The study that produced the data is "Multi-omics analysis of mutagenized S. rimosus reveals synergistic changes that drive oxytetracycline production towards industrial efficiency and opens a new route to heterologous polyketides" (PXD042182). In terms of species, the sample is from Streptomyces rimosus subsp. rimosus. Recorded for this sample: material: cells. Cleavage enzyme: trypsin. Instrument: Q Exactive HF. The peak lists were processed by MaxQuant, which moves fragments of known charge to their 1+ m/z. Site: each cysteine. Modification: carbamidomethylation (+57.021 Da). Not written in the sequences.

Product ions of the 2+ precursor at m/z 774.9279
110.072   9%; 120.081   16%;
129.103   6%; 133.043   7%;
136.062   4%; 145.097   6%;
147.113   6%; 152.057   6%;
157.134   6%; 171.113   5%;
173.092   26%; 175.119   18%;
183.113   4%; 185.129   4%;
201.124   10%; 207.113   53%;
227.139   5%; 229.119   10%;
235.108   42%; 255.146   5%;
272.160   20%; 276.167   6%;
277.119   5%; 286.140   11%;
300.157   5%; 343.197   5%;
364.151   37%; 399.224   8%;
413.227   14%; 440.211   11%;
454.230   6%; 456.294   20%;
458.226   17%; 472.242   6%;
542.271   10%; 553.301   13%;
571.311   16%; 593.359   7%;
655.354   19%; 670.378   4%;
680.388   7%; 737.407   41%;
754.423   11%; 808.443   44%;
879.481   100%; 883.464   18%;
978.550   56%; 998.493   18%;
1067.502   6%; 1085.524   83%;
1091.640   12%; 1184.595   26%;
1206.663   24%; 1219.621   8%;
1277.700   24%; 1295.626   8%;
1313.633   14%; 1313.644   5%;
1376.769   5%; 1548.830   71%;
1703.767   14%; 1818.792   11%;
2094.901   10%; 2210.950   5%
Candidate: TAVADLVAAGSHPAIR (0.99)
Theoretical neutral mass: 1547.8420 Da; Explained intensity: 49%; Backbone bonds with an ion: 12 of 15; Protein match: Indole-3-glycerol phosphate synthase (trpC2, A0ABY3Z8V8); Taxon: Streptomyces rimosus; Neutral mass: 1547.841 Da
Assignments: {"y1": 175.12, "y4": 456.29, "y5": 593.36, "y6": 680.39, "y7": 737.41, "y8": 808.44, "y9": 879.48, "y10": 978.55, "y11": 1091.64, "y12": 1206.66, "y13": 1277.70, "y14": 1376.77, "b2": 173.09, "b3": 272.16, "b4": 343.20, "b5": 458.23, "b6": 571.31, "b7": 670.38, "b5-18": 440.21, "b6-18": 553.30, "a2": 145.10, "AI-28 internal": 157.13, "AV internal": 171.11, "AI internal": 185.13, "DL-28 internal": 201.12, "DL internal": 229.12, "VAD internal": 286.14, "ADL internal": 300.16, "VADL internal": 399.22, "immonium H": 110.07}